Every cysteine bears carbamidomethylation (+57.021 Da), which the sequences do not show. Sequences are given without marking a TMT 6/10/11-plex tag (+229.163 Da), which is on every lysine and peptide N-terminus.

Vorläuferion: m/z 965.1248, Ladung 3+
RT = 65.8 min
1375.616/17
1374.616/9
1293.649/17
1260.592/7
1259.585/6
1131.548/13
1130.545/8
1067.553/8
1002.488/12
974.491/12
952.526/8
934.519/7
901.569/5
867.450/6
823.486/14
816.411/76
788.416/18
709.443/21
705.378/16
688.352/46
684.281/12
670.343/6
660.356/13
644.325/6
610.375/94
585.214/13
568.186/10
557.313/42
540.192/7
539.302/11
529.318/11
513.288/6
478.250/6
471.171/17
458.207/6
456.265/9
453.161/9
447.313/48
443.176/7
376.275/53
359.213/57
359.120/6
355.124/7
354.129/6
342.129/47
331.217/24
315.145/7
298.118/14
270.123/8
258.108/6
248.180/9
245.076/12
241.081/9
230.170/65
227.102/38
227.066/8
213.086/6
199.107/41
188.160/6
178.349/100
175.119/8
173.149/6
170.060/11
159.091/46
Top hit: EPTMQWQEDPEPEDENVYAK
Confidence: 99%
Calculated monoisotopic mass: 2892.3529 Da
Error: -0.1 ppm
Matched intensity: 77%
Bonds covered: 17 of 19
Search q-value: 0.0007
Protein: NADH dehydrogenase [ubiquinone] 1 beta subcomplex subunit 11, mitochondrial (Ndufb11, O09111)
Organism: Mus musculus
Stretches of unproven order: P10-E11, P12-E13
Ion assignments: 159.091 W immonium, 199.107 int(PT), 213.086 int(DP), 227.066 int(ED-H2O), 227.102 int(PE), 230.170 intact tag, 245.076 int(ED), 258.108 int(QE), 315.145 int(QW), 331.217 a1, 342.129 int(EDP), 359.120 int(DEN), 359.213 b1, 376.275 y1, 447.313 y2, 456.265 b2, 458.207 int(PTMQ), 471.171 int(EDPE), 529.318 a3, 539.302 b3-H2O, 557.313 b3, 585.214 int(PEDEN), 610.375 y3, 660.356 a4, 670.343 b4-H2O, 684.281 int(PEDENV), 688.352 b4, 709.443 y4, 788.416 a5, 816.411 b5, 823.486 y5, 934.519 y6-H2O, 952.526 y6, 974.491 a6, 1002.488 b6, 1067.553 y7, 1130.545 b7, 1259.585 b8, 1260.592 b8 isotope, 1293.649 y9, 1374.616 b9

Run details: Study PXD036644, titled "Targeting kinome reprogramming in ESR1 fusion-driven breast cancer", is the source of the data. Organisms in this study: Homo sapiens and Mus musculus. Cryo-pulverized tumors lysed in 8M urea, LysC/trypsin digested, TMT11 labelled, high-pH RP fractionated (96 to 25 fractions); Fe-NTA phosphopeptide enrichment; Easy-nLC 1200 with Orbitrap Fusion Lumos, HCD. Conditions of this sample: material: patient-derived xenograft tumor; clinical group: ER-positive breast cancer; fraction: 05. Digestion: trypsin. Peptides were fragmented with HCD.